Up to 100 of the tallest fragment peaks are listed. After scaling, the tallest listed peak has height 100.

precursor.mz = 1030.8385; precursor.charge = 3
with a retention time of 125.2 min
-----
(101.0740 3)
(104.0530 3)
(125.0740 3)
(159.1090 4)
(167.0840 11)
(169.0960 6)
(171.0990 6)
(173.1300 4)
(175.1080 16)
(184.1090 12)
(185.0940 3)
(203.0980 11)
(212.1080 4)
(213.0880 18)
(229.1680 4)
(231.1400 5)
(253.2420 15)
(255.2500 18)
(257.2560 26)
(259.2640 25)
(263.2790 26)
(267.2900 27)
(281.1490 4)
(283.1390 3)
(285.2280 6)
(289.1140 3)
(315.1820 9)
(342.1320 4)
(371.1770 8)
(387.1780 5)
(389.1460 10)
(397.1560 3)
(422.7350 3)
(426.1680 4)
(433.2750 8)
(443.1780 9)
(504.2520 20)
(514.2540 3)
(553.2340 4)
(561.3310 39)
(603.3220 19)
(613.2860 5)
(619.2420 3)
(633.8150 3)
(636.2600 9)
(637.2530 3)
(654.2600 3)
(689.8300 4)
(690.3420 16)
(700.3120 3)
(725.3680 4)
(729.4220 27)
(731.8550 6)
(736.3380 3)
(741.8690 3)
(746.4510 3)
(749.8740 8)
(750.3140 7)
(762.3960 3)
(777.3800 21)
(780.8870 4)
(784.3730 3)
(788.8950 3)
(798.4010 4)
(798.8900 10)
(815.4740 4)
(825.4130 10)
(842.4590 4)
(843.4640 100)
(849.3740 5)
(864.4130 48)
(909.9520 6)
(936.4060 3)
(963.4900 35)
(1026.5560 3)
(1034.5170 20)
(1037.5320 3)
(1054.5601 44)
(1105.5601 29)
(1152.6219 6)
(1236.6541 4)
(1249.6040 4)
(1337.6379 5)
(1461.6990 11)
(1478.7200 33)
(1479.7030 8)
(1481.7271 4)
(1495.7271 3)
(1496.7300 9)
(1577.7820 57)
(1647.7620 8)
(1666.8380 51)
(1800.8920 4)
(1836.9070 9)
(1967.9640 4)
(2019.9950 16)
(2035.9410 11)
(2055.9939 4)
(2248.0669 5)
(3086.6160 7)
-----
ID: (+304.21)-QQPANPNPDETVASTMAAVSSSVGSGQR, probability 0.99
Formula: C120[13C]7H209N37[15N]2O48S
Theoretical neutral mass: 3089.5008 Da
Precursor error: -2.3 ppm
Intensity explained: 59%
Cleavages seen: 17 of 27
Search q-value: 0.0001
Protein match: Trans-Golgi network integral membrane protein 2 (Tgoln2, A0A9J7GGY1)
Organism: Cricetulus griseus
Measured neutral mass: 3089.494 Da
Peak assignments: 104.0530 is Imm-M, 169.0960 is int(PA), 185.0940 is int(PD-CO), 213.0880 is int(PD), 283.1390 is int(PAN), 342.1320 is int(PDE), 433.2750 is b1, 443.1780 is int(PDET), 504.2520 is y5, 561.3310 is b2, 603.3220 is y6, 613.2860 is int(PDETVA), 690.3420 is y7, 729.4220 is b4, 777.3800 is y8, 788.8950 is y17-H2O++, 815.4740 is a5, 843.4640 is b5, 864.4130 is y9, 963.4900 is y10, 1034.5170 is y11, 1037.5320 is b7-NH3, 1054.5601 is b7, 1105.5601 is y12, 1249.6040 is b9-NH3, 1337.6379 is y14, 1478.7200 is b11-H2O, 1479.7030 is b11-NH3, 1495.7271 is y16, 1496.7300 is b11, 1577.7820 is b12-H2O, 1666.8380 is b13, 1836.9070 is b15-H2O, 1967.9640 is b16-H2O, 2248.0669 is y23

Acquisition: Taxonomy: Cricetulus griseus. Sample details: run type: fraction series; strain: CHO-K1 GS; material: cells; extract: tryptic peptides, high pH reversed-phase fraction; fraction: fraction 3. The digest was prepared with trypsin. The instrument was timsTOF Pro.